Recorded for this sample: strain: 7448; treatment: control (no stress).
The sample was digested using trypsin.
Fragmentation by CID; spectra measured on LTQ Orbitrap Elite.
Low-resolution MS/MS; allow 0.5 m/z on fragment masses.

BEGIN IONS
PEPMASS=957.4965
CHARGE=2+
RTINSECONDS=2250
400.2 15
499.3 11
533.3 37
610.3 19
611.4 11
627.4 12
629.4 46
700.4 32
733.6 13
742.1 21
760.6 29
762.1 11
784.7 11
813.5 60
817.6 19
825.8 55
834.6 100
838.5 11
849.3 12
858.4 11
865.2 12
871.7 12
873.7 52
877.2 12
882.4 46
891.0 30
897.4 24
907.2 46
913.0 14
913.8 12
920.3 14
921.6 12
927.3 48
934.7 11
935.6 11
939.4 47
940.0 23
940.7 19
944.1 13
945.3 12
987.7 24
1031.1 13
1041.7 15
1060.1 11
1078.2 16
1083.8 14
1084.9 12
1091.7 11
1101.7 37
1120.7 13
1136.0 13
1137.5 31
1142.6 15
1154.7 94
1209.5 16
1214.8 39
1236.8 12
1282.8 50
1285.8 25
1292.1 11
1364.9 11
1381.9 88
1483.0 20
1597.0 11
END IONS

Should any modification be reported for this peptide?
None.

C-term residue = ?
Aspartate, written D.

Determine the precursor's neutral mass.
(m/z − 1.00728) × 2 = 1912.978 Da.

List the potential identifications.
1. ANSDKIALNNIGAVTNALD (confidence 0.99)

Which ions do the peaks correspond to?
533.3 y5; 760.6 y8; 873.7 y9; 987.7 y10; 1101.7 y11; 1214.8 y12; 1285.8 y13; 865.2 y17^2; 629.4 b6; 700.4 b7; 813.5 b8; 1041.7 b10; 1154.7 b11; 1282.8 b13; 1381.9 b14; 1483.0 b15; 742.1 b15^2; 1597.0 b16; 834.6 b17^2; 891.0 b18^2; 499.3 b5-NH3; 1364.9 b14-NH3

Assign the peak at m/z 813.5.
m/z 813.5 is b8: the first 8 residues (ANSDKIAL), charge 1+.